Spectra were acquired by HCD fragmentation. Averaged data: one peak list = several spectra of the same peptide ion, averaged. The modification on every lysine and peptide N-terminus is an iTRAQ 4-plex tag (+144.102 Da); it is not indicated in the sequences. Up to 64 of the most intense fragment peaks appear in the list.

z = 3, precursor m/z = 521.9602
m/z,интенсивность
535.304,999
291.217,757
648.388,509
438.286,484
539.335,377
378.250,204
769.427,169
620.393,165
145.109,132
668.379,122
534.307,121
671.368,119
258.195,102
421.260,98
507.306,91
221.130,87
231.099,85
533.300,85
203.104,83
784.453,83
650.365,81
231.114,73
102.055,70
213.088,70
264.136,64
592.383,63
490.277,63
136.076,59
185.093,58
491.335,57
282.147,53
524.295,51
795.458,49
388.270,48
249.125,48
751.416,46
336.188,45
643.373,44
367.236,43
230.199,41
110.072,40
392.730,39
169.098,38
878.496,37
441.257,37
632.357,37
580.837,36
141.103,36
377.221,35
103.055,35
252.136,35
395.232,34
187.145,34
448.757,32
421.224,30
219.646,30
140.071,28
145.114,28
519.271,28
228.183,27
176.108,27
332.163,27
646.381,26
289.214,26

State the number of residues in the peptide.
Number of residues: 10.

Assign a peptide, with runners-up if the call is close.
LYNIFTETFK (confidence 0.99)

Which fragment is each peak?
{"b3": 535.304, "y1": 291.217, "b4": 648.388, "y2": 438.286, "y3": 539.335, "y5": 769.427, "a4": 620.393, "cleaved tag": 145.109, "y4": 668.379, "b1": 258.195, "b2": 421.260, "a3": 507.306, "internal FT-CO": 221.130, "internal TE": 231.099, "internal TE-CO": 203.104, "y4-H2O": 650.365, "internal FT-H2O": 231.114, "Imm-E": 102.055, "internal TE-H2O": 213.088, "Imm-Y": 136.076, "b5": 795.458, "internal FT": 249.125, "y5-H2O": 751.416, "a1": 230.199, "b6-H2O": 878.496, "y2^2": 219.646}

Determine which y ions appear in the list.
y1, y2, y3, y4 and y5.